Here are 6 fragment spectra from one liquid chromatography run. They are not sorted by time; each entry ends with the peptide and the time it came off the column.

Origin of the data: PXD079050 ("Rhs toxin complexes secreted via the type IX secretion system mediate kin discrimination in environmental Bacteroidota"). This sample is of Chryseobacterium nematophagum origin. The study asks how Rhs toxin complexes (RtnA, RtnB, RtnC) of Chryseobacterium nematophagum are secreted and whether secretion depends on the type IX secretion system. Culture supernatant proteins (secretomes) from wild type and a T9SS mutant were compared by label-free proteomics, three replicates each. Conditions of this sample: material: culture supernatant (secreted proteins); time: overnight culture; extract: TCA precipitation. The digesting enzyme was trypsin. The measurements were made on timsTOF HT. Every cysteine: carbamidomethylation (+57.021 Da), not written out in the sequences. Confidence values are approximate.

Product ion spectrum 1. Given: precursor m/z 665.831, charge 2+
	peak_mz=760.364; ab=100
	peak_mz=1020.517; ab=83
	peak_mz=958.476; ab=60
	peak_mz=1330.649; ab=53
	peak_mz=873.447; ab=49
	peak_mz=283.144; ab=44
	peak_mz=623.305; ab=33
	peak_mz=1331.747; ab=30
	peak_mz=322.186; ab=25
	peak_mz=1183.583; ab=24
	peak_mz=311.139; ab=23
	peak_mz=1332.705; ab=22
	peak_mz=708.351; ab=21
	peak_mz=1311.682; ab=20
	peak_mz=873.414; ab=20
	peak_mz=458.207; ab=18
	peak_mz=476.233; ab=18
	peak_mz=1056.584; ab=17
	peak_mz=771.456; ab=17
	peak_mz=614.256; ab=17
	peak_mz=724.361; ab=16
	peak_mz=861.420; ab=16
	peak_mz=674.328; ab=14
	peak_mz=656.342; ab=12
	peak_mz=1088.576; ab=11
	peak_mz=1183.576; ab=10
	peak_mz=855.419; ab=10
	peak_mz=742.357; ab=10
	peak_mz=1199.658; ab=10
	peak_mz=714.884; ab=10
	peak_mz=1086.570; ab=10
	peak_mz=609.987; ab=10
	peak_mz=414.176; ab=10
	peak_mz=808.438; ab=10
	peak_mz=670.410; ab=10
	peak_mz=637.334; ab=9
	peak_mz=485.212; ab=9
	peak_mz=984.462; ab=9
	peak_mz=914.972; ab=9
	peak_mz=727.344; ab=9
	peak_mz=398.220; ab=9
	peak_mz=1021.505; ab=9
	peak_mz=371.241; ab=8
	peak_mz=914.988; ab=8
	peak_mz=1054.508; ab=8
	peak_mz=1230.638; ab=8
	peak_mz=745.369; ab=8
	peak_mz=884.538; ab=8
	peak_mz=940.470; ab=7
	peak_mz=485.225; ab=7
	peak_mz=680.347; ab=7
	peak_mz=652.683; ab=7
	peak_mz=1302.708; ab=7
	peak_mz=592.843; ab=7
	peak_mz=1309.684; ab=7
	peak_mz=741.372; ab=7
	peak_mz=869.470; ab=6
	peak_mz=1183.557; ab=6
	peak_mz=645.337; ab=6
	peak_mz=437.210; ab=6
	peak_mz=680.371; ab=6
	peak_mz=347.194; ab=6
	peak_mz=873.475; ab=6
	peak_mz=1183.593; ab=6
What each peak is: 347.194 (y3 +AEK), 476.233 (y4 +E), 623.305 (y5 +F), 760.364 (y6 +H), 873.447 (y7 +I), 1020.517 (y8 +F), 1183.576 (y9 +Y), 311.139 (b2 +FY), 458.207 (b3 +F), 708.351 (b5 +IH), 855.419 (b6 +F), 984.462 (b7 +E), 742.357 (y6-H2O), 283.144 (a2), 1330.649 (p), 398.220 (internal FIH), 414.176 (internal HFE), 485.212 (internal HFEA)
Sequences that fit:
  FYFIHFEAEK - near certain, 99%
RT: 43.0 min

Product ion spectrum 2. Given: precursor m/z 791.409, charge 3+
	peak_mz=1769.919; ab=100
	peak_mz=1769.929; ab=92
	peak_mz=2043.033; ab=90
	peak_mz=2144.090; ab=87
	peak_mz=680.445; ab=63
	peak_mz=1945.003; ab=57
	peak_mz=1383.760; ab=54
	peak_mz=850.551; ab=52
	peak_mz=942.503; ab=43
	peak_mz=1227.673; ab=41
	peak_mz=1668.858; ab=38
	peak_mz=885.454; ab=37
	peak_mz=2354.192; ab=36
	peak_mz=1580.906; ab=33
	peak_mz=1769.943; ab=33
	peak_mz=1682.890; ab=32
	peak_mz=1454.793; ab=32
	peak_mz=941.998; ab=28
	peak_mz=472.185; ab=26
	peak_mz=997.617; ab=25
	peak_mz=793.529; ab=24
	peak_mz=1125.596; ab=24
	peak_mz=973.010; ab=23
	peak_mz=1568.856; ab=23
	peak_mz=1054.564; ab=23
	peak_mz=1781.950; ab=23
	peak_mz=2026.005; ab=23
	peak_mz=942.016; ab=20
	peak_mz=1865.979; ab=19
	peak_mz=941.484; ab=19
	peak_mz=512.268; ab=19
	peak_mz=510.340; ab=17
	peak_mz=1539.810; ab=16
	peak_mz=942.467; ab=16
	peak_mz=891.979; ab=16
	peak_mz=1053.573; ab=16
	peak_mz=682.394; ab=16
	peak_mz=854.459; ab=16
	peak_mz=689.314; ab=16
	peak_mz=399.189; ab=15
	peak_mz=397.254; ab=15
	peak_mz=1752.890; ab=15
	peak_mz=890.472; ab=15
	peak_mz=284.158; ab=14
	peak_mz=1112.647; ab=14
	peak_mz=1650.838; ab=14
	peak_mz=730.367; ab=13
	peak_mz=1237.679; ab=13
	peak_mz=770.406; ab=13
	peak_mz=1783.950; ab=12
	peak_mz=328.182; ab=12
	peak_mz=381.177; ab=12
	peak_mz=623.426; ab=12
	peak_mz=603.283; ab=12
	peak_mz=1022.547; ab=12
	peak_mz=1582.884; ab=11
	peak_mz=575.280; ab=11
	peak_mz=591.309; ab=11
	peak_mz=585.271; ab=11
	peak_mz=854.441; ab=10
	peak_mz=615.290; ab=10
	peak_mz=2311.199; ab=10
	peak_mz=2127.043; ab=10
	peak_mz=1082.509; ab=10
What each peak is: 397.254 (y3 +LHK), 510.340 (y4 +L), 623.426 (y5 +L), 680.445 (y6 +G), 793.529 (y7 +L), 850.551 (y8 +G), 997.617 (y9 +F), 1112.647 (y10 +D), 1227.673 (y11 +D), 1383.760 (y13 +GV), 1454.793 (y14 +A), 1568.856 (y15 +N), 1682.890 (y16 +N), 1769.919 (y17 +S), 885.454 (y17++), 941.998 (y18++ +I), 2043.033 (y19 +C), 2144.090 (y20 +T), 603.283 (b5), 1752.890 (y17-NH3), 1865.979 (y18-NH3), 2026.005 (y19-NH3), 2127.043 (y20-NH3), 472.185 (b4-H2O), 585.271 (b5-H2O), 942.503 (y18++ M+1)
Sequences that fit:
  DLTCISNNAGVDDFGLGLLLHK - near certain, 99%
RT: 60.5 min

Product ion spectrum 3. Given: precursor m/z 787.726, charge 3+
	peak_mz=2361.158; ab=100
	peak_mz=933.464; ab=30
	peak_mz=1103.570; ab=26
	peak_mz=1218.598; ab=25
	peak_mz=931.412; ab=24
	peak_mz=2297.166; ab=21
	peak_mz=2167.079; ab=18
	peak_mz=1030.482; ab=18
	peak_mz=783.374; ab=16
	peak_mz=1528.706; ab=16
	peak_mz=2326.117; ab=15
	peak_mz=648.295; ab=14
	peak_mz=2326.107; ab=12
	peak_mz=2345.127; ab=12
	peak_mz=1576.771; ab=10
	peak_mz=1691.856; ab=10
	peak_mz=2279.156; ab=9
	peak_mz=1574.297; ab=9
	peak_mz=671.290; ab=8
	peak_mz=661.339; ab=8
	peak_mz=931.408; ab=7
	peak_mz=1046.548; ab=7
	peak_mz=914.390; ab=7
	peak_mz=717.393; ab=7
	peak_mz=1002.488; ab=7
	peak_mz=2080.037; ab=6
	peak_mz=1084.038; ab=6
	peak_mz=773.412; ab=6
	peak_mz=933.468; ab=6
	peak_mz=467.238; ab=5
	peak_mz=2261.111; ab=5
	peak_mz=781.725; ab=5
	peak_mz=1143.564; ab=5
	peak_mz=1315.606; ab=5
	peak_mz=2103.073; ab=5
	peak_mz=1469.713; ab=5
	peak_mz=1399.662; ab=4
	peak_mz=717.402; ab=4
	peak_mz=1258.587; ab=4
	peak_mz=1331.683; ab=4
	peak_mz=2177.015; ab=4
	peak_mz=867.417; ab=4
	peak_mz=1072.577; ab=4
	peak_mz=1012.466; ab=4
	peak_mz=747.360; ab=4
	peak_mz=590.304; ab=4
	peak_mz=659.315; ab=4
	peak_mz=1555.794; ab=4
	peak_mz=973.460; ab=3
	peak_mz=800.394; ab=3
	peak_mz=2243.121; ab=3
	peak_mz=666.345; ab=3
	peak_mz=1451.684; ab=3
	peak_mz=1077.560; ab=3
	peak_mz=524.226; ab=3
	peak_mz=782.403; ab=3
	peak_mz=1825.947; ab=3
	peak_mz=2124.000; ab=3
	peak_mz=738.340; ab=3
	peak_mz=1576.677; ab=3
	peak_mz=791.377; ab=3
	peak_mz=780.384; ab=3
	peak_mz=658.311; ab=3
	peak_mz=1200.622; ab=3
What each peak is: 717.393 (y6), 933.464 (y8 +SE), 467.238 (y8++), 1046.548 (y9 +I), 1103.570 (y10 +G), 1218.598 (y11 +D), 1331.683 (y12 +L), 666.345 (y12++), 2080.037 (y18), 2167.079 (y19 +S), 1084.038 (y19++), 524.226 (b5), 671.290 (b6 +F), 931.408 (b8 +LM[Oxidation]), 1030.482 (b9 +V), 1143.564 (b10 +L), 1258.587 (b11 +D), 1315.606 (b12 +G), 658.311 (b12++), 780.384 (y14-H2O++), 2103.073 (y19-CH4SO), 867.417 (b8-CH4SO), 914.390 (b8-NH3), 1012.466 (b9-H2O), 1002.488 (a9), 781.725 (p-H2O+++), 2361.158 (p)
Sequences that fit:
  GHSQNFLM[Oxidation]VLDGISEEDAVKR - near certain, 99%
RT: 46.5 min

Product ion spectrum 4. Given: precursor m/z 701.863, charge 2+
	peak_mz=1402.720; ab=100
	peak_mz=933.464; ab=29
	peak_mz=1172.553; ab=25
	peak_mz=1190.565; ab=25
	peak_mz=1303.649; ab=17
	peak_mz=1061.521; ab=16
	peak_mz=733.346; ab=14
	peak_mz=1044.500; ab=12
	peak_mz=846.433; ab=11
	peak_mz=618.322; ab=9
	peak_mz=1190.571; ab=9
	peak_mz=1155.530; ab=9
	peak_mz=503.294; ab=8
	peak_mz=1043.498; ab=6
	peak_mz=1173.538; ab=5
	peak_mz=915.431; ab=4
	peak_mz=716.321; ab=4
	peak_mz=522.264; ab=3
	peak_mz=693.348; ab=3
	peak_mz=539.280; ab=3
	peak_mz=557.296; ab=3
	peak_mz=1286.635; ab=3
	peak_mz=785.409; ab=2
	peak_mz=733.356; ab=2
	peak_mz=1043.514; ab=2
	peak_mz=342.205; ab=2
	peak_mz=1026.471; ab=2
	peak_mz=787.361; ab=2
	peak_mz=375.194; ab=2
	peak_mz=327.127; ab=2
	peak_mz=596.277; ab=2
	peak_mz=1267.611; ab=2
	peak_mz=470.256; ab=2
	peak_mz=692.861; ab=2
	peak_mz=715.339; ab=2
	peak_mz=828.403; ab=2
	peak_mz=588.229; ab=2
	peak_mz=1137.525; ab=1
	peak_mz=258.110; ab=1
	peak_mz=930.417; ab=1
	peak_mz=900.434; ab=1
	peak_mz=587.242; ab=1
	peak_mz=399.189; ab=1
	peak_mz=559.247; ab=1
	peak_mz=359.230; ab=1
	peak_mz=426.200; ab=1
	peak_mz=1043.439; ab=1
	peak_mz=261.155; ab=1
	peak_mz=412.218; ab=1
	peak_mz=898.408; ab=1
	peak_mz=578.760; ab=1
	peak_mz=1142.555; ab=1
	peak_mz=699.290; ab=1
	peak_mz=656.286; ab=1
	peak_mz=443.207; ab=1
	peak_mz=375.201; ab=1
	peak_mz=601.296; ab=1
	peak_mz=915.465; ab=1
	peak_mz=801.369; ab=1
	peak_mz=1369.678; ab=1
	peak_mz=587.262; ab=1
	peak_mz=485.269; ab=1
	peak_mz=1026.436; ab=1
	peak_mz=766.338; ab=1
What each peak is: 261.155 (y2 +NK), 375.201 (y3 +N), 503.294 (y4 +K), 618.322 (y5 +D), 733.346 (y6 +D), 846.433 (y7 +I), 933.464 (y8 +S), 1061.521 (y9 +Q), 1190.565 (y10 +E), 1303.649 (y11 +I), 342.205 (b3 +VIE), 470.256 (b4 +Q), 557.296 (b5 +S), 785.409 (b7 +ID), 900.434 (b8 +D), 1142.555 (b10 +KN), 601.296 (y5-NH3), 715.339 (y6-H2O), 716.321 (y6-NH3), 915.465 (y8-H2O), 1043.514 (y9-H2O), 1044.500 (y9-NH3), 522.264 (y9-H2O++), 1172.553 (y10-H2O), 1173.538 (y10-NH3), 1286.635 (y11-NH3), 539.280 (b5-H2O), 692.861 (p-H2O++), 693.348 (p-NH3++), 1402.720 (p), 258.110 (internal EQ)
Sequences that fit:
  VIEQSIDDKNNK - near certain, 99%
RT: 18.7 min

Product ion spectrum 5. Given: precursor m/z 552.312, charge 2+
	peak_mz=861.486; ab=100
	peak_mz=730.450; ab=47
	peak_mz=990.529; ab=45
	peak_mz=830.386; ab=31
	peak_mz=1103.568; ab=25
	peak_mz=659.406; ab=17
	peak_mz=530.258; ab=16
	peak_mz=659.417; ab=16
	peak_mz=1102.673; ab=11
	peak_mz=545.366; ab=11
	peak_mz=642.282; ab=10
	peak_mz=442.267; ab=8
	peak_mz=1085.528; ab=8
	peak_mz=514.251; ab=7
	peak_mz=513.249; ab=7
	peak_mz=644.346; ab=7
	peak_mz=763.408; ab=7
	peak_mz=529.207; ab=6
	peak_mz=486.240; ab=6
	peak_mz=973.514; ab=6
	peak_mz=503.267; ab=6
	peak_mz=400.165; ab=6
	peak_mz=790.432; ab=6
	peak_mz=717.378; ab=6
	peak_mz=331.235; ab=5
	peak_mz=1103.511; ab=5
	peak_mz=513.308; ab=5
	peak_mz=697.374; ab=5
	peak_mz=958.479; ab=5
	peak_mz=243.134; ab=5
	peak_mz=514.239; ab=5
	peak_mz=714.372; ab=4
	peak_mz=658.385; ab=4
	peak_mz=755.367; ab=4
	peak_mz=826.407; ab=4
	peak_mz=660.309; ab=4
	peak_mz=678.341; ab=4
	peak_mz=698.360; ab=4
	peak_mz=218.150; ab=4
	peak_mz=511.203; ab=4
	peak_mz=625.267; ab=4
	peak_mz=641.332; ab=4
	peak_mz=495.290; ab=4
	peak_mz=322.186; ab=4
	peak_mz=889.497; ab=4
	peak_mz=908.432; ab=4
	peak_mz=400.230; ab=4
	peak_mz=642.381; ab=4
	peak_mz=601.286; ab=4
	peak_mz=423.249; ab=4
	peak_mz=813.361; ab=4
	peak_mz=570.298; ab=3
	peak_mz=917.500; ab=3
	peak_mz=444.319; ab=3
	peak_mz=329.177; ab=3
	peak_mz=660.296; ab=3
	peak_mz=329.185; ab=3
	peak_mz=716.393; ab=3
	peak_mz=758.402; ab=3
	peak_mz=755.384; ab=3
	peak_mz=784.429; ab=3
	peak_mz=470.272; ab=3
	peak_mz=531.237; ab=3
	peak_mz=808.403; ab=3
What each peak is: 218.150 (y2 +AK), 331.235 (y3 +I), 444.319 (y4 +L), 545.366 (y5 +T), 659.406 (y6 +N), 730.450 (y7 +A), 861.486 (y8 +M), 990.529 (y9 +E), 243.134 (b2 +IE), 642.381 (y6-NH3), 755.384 (b7-H2O), 329.185 (internal NTL), 442.267 (internal NTLI)
Sequences that fit:
  IEMANTLIAK - near certain, 99%
RT: 34.9 min

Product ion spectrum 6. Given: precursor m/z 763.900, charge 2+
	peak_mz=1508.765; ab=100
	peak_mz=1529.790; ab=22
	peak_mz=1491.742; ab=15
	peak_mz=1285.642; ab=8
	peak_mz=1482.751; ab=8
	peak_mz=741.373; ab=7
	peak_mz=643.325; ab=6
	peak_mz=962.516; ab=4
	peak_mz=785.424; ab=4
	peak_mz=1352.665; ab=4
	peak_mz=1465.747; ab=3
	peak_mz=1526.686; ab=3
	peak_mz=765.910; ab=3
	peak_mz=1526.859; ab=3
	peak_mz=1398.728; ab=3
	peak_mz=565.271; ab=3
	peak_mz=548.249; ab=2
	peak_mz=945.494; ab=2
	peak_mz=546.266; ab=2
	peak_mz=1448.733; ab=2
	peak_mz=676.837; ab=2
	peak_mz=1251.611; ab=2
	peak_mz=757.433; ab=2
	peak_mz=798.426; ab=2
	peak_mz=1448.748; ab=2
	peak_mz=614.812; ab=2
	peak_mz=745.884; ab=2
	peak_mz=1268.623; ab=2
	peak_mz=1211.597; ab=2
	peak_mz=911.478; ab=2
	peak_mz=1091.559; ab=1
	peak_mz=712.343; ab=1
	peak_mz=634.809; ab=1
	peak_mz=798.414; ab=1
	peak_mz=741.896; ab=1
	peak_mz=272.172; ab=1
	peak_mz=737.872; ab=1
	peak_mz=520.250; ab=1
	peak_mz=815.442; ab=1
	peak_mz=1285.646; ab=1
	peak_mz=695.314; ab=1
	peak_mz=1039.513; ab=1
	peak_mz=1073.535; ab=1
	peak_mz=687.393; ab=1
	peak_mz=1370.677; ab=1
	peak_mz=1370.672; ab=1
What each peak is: 272.172 (y2 +PR), 687.393 (y6), 815.442 (y8 +GA), 962.516 (y9 +F), 1091.559 (y10 +E), 614.812 (y11++ +H), 1285.642 (y12 +G), 643.325 (y12++), 1398.728 (y13 +I), 565.271 (b5), 712.343 (b6 +F), 1352.665 (b13), 676.837 (b13++), 798.426 (y8-NH3), 945.494 (y9-NH3), 1073.535 (y10-H2O), 1211.597 (y11-NH3), 1268.623 (y12-NH3), 634.809 (y12-NH3++), 548.249 (b5-NH3), 695.314 (b6-NH3)
Sequences that fit:
  QIGHEFGATTGRPR - near certain, 99%
RT: 20.5 min